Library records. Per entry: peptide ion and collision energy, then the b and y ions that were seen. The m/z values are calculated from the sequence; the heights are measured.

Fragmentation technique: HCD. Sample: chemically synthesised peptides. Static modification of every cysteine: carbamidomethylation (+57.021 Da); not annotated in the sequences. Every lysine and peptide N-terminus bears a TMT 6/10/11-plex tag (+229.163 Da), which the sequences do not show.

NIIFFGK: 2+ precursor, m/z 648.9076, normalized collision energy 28
344.213 48 b1
376.276 12 y1
433.297 40 y2
457.297 90 b2
570.381 85 b3
580.366 52 y3
717.450 42 b4
727.434 100 y4
840.518 85 y5
864.518 19 b5
921.540 7 b6
953.602 22 y6

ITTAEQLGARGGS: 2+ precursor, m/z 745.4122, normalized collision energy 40
106.050 5 y1
163.071 3 y2
343.254 100 b1
376.194 16 y4
444.302 45 b2
447.231 9 y5
504.252 27 y6
545.350 41 b3
616.387 58 b4
617.337 14 y7
635.869 12 b10(2+)
692.891 4 b12(2+)
873.488 57 b6
945.475 17 y10
986.572 11 b7
1043.593 10 b8
1046.522 23 y11
1114.631 5 b9
1147.570 61 y12

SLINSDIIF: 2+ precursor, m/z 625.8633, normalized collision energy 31
166.086 3 y1
279.170 7 y2
430.286 5 b2
543.370 13 b3
657.413 7 b4
744.445 2 b5
859.472 100 b6
972.556 50 b7
1085.640 3 b8

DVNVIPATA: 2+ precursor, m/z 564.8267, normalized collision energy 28
191.103 16 y2
262.140 2 y3
345.197 1 b1
359.193 53 y4
444.266 2 b2
472.277 1 y5
558.308 11 b3
657.377 50 b4
770.461 100 b5
938.551 6 b7

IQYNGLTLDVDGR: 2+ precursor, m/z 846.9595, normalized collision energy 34
175.119 9 y1
232.140 100 y2
343.254 30 b1
347.167 6 y3
446.236 46 y4
471.313 23 b2
634.376 9 b3
674.347 4 y6
748.419 7 b4
775.394 5 y7
805.441 10 b5
918.525 14 b6
945.500 9 y9
1019.572 10 b7
1059.543 10 y10
1222.606 11 y11
1247.683 30 b9
1350.665 17 y12
1461.779 26 b11

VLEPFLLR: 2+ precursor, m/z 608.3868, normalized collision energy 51
175.119 76 y1
288.203 10 y2
329.239 74 b1
401.287 4 y3
442.323 55 b2
548.355 3 y4
571.365 100 b3
645.408 28 y5
668.418 14 b4
774.451 1 y6
815.486 6 b5
887.535 2 y7

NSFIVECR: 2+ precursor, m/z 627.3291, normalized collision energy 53
175.119 52 y1
335.150 48 y2
344.213 48 b1
431.245 100 b2
464.192 3 y3
563.261 4 y4
578.314 60 b3
676.345 2 y5
691.398 13 b4

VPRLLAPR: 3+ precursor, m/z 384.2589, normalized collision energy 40
172.108 1 y3(2+)
175.119 56 y1
272.172 30 y2
291.700 37 b3(2+)
329.239 100 b1
343.209 31 y3
348.242 10 b4(2+)
363.243 2 y6(2+)
404.784 18 b5(2+)
411.769 27 y7(2+)
440.303 12 b6(2+)
456.293 46 y4
569.377 35 y5
695.477 3 b4
725.478 2 y6
808.561 2 b5
822.531 2 y7

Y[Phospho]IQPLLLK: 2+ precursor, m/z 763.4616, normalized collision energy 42
376.276 100 y1
473.200 96 b1
489.360 54 y2
586.284 49 b2
602.444 30 y3
714.343 75 b3
715.528 9 y4
811.395 8 b4
812.581 58 y5
924.479 19 b5
940.639 5 y6
1037.563 14 b6
1150.647 6 b7